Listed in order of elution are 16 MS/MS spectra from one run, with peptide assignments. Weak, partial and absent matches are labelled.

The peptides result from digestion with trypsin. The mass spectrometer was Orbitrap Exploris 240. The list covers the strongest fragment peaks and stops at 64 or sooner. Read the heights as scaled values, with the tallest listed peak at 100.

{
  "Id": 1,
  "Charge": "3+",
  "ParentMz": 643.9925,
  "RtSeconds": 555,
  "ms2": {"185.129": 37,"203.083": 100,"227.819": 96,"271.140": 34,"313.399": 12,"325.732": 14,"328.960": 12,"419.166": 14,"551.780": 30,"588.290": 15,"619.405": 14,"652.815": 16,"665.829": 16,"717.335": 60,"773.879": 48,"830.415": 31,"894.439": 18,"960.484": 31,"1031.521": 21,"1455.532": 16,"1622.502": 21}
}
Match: AAQLIEEARTQASAEGER
Match confidence: fairly high
Calculated mass: 1928.9552 Da
Stretches of unproven order: A8-R18
Peak annotations: 271.140 is b3, 588.290 is y11++, 652.815 is y12++, 717.335 is y13++, 773.879 is y14++, 830.415 is y15++, 894.439 is y16++

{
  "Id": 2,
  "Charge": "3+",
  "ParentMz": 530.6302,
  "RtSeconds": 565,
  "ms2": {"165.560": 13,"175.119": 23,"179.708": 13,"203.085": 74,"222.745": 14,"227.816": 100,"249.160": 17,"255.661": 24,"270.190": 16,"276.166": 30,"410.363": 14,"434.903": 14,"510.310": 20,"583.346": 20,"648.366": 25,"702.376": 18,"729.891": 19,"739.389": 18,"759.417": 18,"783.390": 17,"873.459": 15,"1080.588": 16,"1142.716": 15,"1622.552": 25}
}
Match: [Gln->pyro-Glu]-QALETRPSTLHVVR
Match confidence: low
Peak annotations: 175.119 is y1, 255.661 is y4++, 510.310 is y4, 583.346 is y10++, 1080.588 is b10

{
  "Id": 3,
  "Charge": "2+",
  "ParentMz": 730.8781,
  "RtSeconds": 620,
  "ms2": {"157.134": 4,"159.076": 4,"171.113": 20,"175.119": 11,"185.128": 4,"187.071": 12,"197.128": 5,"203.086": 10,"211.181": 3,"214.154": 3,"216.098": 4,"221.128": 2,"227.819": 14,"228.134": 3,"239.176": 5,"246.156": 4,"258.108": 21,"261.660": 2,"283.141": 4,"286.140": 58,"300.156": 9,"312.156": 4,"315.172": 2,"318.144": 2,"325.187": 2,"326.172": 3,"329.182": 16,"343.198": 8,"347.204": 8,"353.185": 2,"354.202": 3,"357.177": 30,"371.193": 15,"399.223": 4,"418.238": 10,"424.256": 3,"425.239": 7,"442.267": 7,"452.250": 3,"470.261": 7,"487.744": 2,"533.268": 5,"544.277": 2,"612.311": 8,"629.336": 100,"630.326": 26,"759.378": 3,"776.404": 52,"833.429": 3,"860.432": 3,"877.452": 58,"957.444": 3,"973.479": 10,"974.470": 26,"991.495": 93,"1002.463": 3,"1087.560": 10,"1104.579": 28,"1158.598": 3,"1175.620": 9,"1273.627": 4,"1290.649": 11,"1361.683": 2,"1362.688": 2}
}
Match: VADALNTFPNATAR
Match confidence: high
Calculated mass: 1459.7419 Da
Stretches of unproven order: P9-N10
Peak annotations: 157.134 is int(AL-CO), 159.076 is int(AD-CO), 171.113 is b2, 175.119 is y1, 185.128 is int(AL), 187.071 is int(AD), 216.098 is int(NT), 228.134 is int(LN), 246.156 is y2, 258.108 is int(ADA), 283.141 is int(PNA), 286.140 is b3, 300.156 is int(DAL), 329.182 is a4, 347.204 is y3, 357.177 is b4, 371.193 is int(ADAL), 418.238 is y4, 442.267 is a5, 452.250 is b5-H2O, 470.261 is b5, 544.277 is y10-NH3++, 612.311 is y6-NH3, 629.336 is y6, 759.378 is y7-NH3, 776.404 is y7, 860.432 is y8-NH3, 877.452 is y8, 973.479 is y9-H2O, 974.470 is y9-NH3, 991.495 is y9, 1087.560 is y10-NH3, 1104.579 is y10, 1158.598 is y11-NH3, 1175.620 is y11, 1273.627 is y12-NH3, 1290.649 is y12, 1361.683 is y13, 1362.688 is y13 iso1

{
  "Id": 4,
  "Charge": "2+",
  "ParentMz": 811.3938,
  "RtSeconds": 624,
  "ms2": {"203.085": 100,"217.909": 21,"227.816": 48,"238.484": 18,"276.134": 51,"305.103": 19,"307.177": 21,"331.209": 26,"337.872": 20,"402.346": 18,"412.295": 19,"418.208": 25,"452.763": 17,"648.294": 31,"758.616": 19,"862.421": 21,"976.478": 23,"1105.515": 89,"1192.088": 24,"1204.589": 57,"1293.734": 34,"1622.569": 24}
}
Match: AAFQVENTLTEEGGR
Match confidence: fairly high
Calculated mass: 1620.7744 Da
Stretches of unproven order: A1-Q4, T8-L9, T10-E11, E12-R15
Peak annotations: 418.208 is b4, 648.294 is y6, 862.421 is y8, 976.478 is y9, 1105.515 is y10, 1204.589 is b11

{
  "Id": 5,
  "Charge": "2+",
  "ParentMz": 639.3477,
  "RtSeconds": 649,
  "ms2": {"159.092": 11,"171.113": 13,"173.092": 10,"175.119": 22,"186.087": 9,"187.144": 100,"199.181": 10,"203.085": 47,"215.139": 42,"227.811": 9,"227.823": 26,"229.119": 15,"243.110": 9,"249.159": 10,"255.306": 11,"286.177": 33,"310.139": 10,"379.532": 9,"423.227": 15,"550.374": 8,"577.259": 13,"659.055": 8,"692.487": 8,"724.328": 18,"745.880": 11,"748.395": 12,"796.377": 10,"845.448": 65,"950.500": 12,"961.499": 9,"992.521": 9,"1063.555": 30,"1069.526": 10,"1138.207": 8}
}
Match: TIAFPSSITNAR
Match confidence: fairly high
Calculated mass: 1276.6776 Da
Stretches of unproven order: T1-I2, S6-A11
Peak annotations: 175.119 is y1, 186.087 is int(NA), 187.144 is a2, 215.139 is b2, 286.177 is b3, 423.227 is y8++, 748.395 is y7, 845.448 is y8, 992.521 is y9, 1063.555 is y10

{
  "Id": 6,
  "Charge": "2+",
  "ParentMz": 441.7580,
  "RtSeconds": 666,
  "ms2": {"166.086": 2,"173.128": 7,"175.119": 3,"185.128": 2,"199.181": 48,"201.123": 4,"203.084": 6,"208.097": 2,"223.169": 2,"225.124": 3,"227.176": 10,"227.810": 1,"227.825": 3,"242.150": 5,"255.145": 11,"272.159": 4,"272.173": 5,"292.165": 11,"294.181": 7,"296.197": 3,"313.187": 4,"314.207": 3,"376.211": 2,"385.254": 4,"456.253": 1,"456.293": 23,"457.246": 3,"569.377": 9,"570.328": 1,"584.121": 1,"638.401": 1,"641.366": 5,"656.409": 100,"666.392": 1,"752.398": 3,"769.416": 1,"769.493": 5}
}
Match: LQALYKF
Match confidence: fairly high
Calculated mass: 881.5011 Da
Stretches of unproven order: L1-Q2
Peak annotations: 166.086 is y1, 225.124 is b2-NH3, 242.150 is b2, 294.181 is y2, 313.187 is b3, 457.246 is y3, 570.328 is y4, 641.366 is y5, 752.398 is y6-NH3

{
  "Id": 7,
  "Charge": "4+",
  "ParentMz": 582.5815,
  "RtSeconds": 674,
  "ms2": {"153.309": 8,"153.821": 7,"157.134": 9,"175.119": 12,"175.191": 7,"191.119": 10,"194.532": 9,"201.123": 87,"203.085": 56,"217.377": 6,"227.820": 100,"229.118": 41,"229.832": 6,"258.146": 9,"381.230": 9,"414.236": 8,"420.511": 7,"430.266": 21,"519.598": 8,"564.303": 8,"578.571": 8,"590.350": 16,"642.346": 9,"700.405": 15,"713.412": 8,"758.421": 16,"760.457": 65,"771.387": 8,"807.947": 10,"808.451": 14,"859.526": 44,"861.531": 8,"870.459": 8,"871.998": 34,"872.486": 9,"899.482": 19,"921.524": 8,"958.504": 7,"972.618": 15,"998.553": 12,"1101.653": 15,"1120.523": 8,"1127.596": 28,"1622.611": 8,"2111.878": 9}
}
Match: VESGIVKVGEEVEIVGIKDTVK
Match confidence: high
Calculated mass: 2326.2995 Da
Stretches of unproven order: V1-E2, S3-I5, G9-E10, G16-I17, K18-K22
Peak annotations: 201.123 is a2, 229.118 is b2, 258.146 is int(SGI), 414.236 is int(KVGE), 430.266 is y8++, 564.303 is b11++, 590.350 is y5, 700.405 is y20+++, 713.412 is b7, 758.421 is y14++, 760.457 is y7, 807.947 is y15++, 808.451 is y15++ iso1, 859.526 is y8, 871.998 is y16++, 921.524 is y17++, 972.618 is y9, 998.553 is b10, 1101.653 is y10, 1127.596 is b11

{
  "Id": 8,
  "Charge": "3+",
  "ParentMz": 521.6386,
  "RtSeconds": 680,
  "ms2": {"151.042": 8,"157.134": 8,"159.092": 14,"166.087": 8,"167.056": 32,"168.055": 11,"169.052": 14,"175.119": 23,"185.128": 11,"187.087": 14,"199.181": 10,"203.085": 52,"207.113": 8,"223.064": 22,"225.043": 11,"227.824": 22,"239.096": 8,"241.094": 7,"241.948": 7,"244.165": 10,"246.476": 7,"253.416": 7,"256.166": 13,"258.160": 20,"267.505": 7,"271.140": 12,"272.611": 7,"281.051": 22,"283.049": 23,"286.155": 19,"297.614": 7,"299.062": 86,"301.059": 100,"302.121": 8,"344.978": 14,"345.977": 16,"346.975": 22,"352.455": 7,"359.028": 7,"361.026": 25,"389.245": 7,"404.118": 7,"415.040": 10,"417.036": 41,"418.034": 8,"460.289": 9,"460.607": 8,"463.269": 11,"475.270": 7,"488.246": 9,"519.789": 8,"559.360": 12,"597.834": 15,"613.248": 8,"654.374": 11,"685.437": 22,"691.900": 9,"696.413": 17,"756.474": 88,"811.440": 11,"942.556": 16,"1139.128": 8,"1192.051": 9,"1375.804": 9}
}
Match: AALLGVNIDHVATLR
Match confidence: fairly high
Calculated mass: 1561.8940 Da
Stretches of unproven order: A1-L3, G5-V6, N7-I8, T13-L14
Peak annotations: 175.119 is y1, 256.166 is b3, 389.245 is y3, 460.289 is y4, 519.789 is y9++, 559.360 is y5, 597.834 is y11++, 654.374 is y12++, 696.413 is y6, 811.440 is y7

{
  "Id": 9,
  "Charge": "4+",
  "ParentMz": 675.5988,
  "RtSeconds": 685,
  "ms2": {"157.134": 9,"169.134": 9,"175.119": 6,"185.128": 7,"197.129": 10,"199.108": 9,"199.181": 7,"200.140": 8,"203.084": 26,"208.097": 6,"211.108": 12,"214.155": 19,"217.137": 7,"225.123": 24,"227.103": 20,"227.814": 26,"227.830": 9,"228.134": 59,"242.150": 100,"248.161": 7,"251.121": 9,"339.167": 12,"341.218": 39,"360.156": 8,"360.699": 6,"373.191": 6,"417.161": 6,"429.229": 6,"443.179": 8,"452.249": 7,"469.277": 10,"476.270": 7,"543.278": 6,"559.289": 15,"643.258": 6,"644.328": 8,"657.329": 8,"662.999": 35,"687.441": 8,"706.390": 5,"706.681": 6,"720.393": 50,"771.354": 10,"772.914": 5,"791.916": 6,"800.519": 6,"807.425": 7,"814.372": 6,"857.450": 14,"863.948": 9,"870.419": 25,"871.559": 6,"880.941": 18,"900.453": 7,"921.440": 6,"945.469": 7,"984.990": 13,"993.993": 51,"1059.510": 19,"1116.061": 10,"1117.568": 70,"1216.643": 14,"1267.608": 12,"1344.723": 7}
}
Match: LQVQIMPETDAEKVPYHPFDLTK
Match confidence: high
Calculated mass: 2698.3676 Da
Stretches of unproven order: L1-Q2, T9-D10, A11-E12, P15-Y16, P18-F19, D20-L21, T22-K23
Peak annotations: 169.134 is int(VP-CO), 197.129 is int(VP), 199.108 is int(PE-CO), 200.140 is int(QV-CO), 214.155 is a2, 225.123 is b2-NH3, 227.103 is int(PE), 228.134 is int(QV), 242.150 is b2, 248.161 is y2, 341.218 is b3, 360.156 is int(PFD), 360.699 is y6++, 373.191 is y9+++, 417.161 is int(ETDA), 429.229 is y7++, 443.179 is int(PETD), 452.249 is b4-NH3, 469.277 is b4, 476.270 is y4, 559.289 is y9++, 643.258 is int(PETDAE), 662.999 is y17+++, 706.681 is y18+++, 720.393 is y6, 772.914 is y13++, 791.916 is b14++, 857.450 is y7, 880.941 is y15++, 945.469 is y16++, 984.990 is y17-H2O++, 993.993 is y17++, 1059.510 is y18++, 1116.061 is y19++, 1117.568 is y9, 1216.643 is y10, 1344.723 is y11

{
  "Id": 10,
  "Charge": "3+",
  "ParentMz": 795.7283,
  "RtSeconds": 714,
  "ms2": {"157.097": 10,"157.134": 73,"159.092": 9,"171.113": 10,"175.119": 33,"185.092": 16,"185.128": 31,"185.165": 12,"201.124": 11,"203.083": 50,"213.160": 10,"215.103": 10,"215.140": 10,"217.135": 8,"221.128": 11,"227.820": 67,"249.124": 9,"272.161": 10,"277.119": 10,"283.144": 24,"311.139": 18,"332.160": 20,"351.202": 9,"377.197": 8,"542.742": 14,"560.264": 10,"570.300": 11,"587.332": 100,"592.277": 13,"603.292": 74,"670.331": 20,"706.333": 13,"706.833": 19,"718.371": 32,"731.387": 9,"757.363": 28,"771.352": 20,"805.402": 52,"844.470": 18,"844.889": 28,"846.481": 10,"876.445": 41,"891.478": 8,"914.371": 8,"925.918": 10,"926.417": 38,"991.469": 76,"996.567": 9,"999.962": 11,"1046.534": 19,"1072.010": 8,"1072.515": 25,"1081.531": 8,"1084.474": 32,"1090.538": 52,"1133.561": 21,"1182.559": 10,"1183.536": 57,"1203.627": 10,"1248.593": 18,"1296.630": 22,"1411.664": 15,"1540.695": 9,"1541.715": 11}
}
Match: GITNFHSPNDVIVDASMPAMIR
Match confidence: high
Calculated mass: 2384.1617 Da
Stretches of unproven order: G1-I2, N4-H6, P8-V11, P18-I21
Peak annotations: 171.113 is b2, 175.119 is y1, 272.161 is b3, 570.300 is y5-NH3, 587.332 is y5, 670.331 is b6, 718.371 is y6, 757.363 is b7, 805.402 is y7, 876.445 is y8, 991.469 is y9, 1090.538 is y10, 1182.559 is b11, 1203.627 is y11

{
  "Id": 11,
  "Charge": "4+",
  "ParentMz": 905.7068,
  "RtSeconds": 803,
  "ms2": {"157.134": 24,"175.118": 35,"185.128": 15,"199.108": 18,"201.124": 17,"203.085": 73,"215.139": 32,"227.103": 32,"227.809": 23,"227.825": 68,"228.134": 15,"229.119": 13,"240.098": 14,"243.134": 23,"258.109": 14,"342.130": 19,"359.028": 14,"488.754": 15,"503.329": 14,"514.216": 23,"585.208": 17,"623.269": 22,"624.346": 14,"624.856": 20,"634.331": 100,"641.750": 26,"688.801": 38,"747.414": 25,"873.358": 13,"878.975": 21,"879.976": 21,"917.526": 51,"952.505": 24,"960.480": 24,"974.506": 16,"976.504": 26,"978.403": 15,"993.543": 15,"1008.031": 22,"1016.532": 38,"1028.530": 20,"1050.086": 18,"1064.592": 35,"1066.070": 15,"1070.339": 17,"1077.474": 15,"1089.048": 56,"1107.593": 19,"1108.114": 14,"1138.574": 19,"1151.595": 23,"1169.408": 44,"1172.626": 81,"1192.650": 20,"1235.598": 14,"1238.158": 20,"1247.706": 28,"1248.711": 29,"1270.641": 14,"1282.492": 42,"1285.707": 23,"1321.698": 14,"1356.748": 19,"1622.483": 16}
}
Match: TKDYDPEEVGGNALVQFGTELALPVPFKGDWAR
Match confidence: fairly high
Calculated mass: 3618.7995 Da
Stretches of unproven order: T1-D5, P6-E8, G10-A13, G18-L21, P24-V25, P26-A32
Peak annotations: 175.118 is y1, 342.130 is int(DPE), 488.754 is y8++, 623.269 is b5, 688.801 is b13++, 878.975 is y16++, 952.505 is y17++, 976.504 is y8, 978.403 is b8, 1008.031 is y18-NH3++, 1016.532 is y18++, 1066.070 is y19++, 1077.474 is b9, 1172.626 is y10, 1285.707 is y11, 1321.698 is y25++, 1356.748 is y12

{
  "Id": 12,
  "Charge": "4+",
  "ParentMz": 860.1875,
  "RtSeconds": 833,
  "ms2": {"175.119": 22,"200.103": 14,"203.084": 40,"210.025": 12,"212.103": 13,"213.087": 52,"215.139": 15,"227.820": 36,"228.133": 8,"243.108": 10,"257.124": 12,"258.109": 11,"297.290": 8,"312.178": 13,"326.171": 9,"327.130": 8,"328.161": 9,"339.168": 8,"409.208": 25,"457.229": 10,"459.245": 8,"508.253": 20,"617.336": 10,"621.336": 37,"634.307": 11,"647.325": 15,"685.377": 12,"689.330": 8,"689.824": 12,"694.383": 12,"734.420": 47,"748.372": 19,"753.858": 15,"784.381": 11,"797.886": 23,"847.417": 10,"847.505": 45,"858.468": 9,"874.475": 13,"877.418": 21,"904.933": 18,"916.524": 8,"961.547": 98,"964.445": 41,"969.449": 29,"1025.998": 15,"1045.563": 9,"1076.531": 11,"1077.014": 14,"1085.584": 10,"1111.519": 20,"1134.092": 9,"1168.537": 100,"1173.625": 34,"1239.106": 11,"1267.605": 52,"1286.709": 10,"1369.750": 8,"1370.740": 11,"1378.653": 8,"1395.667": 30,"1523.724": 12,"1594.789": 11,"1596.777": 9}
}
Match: DAAIHLLLNPDLTLEDVAQQVGFSETSTFHR
Match confidence: high
Calculated mass: 3436.7263 Da
Stretches of unproven order: D1-A3, I4-H5, P10-D11, S27-T28
Peak annotations: 175.119 is y1, 200.103 is int(AQ), 212.103 is int(NP), 213.087 is int(PD), 215.139 is int(LT), 228.133 is int(LN), 257.124 is int(QQ), 258.109 is b3, 312.178 is y2, 326.171 is int(PDL), 327.130 is int(NPD), 328.161 is int(AQQ), 457.229 is int(LEDV), 459.245 is y3, 508.253 is b5, 621.336 is b6, 634.307 is y11++, 647.325 is y5, 685.377 is b13-H2O++, 689.330 is y12-H2O++, 689.824 is y12-NH3++, 694.383 is b13++, 734.420 is b7, 748.372 is y6, 753.858 is y13-NH3++, 797.886 is y14++, 847.417 is y15++, 847.505 is b8, 877.418 is y7, 904.933 is y16++, 961.547 is b9, 964.445 is y8, 969.449 is y17++, 1025.998 is y18++, 1111.519 is y9, 1168.537 is y10, 1173.625 is b11, 1239.106 is y22++, 1267.605 is y11, 1286.709 is b12, 1369.750 is b13-H2O, 1370.740 is b13-NH3, 1395.667 is y12, 1523.724 is y13

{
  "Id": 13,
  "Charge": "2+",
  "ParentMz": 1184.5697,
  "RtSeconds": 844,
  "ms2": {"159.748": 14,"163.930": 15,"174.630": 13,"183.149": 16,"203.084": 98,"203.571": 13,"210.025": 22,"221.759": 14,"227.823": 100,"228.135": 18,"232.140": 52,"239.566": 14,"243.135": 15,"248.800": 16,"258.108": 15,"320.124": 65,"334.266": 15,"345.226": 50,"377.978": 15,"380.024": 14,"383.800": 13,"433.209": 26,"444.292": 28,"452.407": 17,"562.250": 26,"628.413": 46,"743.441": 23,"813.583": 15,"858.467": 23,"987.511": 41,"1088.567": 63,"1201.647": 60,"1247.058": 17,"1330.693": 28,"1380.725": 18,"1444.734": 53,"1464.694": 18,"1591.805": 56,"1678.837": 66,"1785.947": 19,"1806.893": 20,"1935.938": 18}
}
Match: GDFLEQSFNELTEDDIAVIGR
Match confidence: high
Calculated mass: 2367.1230 Da
Stretches of unproven order: G1-F3, I16-A17, G20-R21
Peak annotations: 232.140 is y2, 243.135 is int(LE), 258.108 is int(EQ), 320.124 is b3, 345.226 is y3, 433.209 is b4, 444.292 is y4, 562.250 is b5, 628.413 is y6, 743.441 is y7, 858.467 is y8, 987.511 is y9, 1088.567 is y10, 1201.647 is y11, 1330.693 is y12, 1444.734 is y13, 1591.805 is y14, 1678.837 is y15, 1806.893 is y16, 1935.938 is y17

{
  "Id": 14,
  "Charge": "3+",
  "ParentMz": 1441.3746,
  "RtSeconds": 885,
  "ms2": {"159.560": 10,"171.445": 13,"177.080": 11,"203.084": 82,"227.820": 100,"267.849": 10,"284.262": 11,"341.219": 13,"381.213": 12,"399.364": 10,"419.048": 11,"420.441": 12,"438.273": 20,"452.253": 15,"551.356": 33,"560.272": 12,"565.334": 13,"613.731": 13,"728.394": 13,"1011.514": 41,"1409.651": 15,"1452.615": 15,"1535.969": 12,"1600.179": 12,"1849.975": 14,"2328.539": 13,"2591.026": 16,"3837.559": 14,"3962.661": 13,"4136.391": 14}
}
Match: FNNSSEFNIENIQGDTLPLVQIVYGSGNM[Oxidation]LPDAYLAYAK
Match confidence: low
Peak annotations: 381.213 is y3, 452.253 is y4, 565.334 is y5, 728.394 is y6, 1011.514 is y9, 1409.651 is b12

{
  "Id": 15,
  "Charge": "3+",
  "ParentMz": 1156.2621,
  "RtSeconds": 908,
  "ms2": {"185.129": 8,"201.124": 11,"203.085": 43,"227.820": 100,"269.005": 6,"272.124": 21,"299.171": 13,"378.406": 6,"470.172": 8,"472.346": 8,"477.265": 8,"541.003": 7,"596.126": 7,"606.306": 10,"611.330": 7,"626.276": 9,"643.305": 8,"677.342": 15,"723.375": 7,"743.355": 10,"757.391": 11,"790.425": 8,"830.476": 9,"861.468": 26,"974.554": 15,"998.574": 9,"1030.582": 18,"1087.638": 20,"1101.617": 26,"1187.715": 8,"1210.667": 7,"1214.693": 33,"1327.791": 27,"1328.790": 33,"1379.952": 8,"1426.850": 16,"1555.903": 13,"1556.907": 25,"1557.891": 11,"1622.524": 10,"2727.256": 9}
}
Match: ALNLADSFAQKAGDEFLSTDWVILALAETGATK
Match confidence: fairly high
Calculated mass: 3465.7668 Da
Stretches of unproven order: A1-L2, L4-V22, T29-K33
Peak annotations: 185.129 is b2, 299.171 is b3, 477.265 is y5, 606.306 is y6, 677.342 is y7, 790.425 is y8, 861.468 is y9, 974.554 is y10, 1087.638 is y11

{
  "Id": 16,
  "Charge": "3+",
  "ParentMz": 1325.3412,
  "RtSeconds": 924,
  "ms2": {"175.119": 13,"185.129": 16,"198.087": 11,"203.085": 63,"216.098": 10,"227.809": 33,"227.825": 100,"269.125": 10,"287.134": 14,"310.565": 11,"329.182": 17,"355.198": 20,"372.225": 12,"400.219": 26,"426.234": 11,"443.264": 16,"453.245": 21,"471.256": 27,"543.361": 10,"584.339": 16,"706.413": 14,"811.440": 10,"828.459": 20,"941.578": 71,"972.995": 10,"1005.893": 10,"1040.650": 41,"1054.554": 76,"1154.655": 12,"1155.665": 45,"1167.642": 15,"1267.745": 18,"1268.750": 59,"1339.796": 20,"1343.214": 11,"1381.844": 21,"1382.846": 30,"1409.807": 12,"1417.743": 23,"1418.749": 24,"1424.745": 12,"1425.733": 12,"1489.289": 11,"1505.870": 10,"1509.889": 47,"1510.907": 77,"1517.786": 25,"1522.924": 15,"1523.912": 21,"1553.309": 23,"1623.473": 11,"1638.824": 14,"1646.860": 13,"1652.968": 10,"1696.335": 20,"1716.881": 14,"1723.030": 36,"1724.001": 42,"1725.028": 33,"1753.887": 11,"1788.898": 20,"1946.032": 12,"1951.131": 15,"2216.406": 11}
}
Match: GSALAALNGDAGQYGESAVLALVEALDSYIPEPERAIDK
Match confidence: fairly high
Calculated mass: 3972.9957 Da
Stretches of unproven order: G1-A3, G9-Q13, G15-L22, V23-E24, A25-D27, S28-Y29, P31-E32, P33-K39
Peak annotations: 198.087 is b3-H2O, 216.098 is b3, 329.182 is b4, 372.225 is a5, 400.219 is b5, 443.264 is a6, 453.245 is b6-H2O, 471.256 is b6, 584.339 is b7, 811.440 is y7-NH3, 828.459 is y7, 972.995 is y17++, 1054.554 is y9, 1167.642 is y10, 1343.214 is y25++, 1417.743 is y12, 1418.749 is y12 iso1, 1424.745 is y26++, 1638.824 is y31++, 1716.881 is y15